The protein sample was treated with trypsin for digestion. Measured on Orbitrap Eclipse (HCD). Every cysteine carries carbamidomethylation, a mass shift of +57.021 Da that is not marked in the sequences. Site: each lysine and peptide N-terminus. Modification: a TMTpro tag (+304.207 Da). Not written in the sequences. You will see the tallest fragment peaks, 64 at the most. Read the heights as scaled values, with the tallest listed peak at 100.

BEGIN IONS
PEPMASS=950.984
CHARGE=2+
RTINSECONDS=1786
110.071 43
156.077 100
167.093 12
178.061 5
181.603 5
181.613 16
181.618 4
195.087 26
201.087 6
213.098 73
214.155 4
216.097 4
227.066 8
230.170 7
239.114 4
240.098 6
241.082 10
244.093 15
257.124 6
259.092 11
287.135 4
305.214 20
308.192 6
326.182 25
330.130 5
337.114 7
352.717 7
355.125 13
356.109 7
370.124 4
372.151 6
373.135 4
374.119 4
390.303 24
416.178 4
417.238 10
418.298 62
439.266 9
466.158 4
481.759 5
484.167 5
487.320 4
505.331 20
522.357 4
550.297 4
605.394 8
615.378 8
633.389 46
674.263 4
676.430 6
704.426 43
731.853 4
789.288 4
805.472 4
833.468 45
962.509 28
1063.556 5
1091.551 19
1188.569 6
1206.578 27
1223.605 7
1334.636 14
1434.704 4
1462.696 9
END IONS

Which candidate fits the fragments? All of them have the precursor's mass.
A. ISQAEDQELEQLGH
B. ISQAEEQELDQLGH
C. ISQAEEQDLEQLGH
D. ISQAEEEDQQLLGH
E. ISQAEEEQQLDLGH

D, that is, ISQAEEEDQQLLGH. The number of matched b and y ions is 8 for A, 9 for B, 9 for C, 14 for D and 10 for E.

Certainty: very high, 99%
Explained peaks: 156.08: y1, 213.10: y2, 326.18: y3, 439.27: y4, 418.30: b1, 505.33: b2, 633.39: b3, 704.43: b4, 833.47: b5, 962.51: b6, 1091.55: b7, 1206.58: b8, 1334.64: b9, 1462.70: b10, 195.09: y2-H2O, 550.30: y5-NH3, 487.32: b2-H2O, 615.38: b3-H2O, 1188.57: b8-H2O, 390.30: a1, 605.39: a3, 676.43: a4, 805.47: a5, 1063.56: a7, 1434.70: a10, 201.09: int(AE), 216.10: int(SQ), 241.08: int(EE-H2O), 244.09: int(DQ), 257.12: int(QQ), 259.09: int(EE), 287.14: int(SQA), 330.13: int(AEE), 355.13: int(EDQ-H2O), 356.11: int(EED-H2O), 372.15: int(DQQ), 373.14: int(EDQ), 374.12: int(EED), 416.18: int(SQAE), 110.07: immonium H, 305.21: tag ion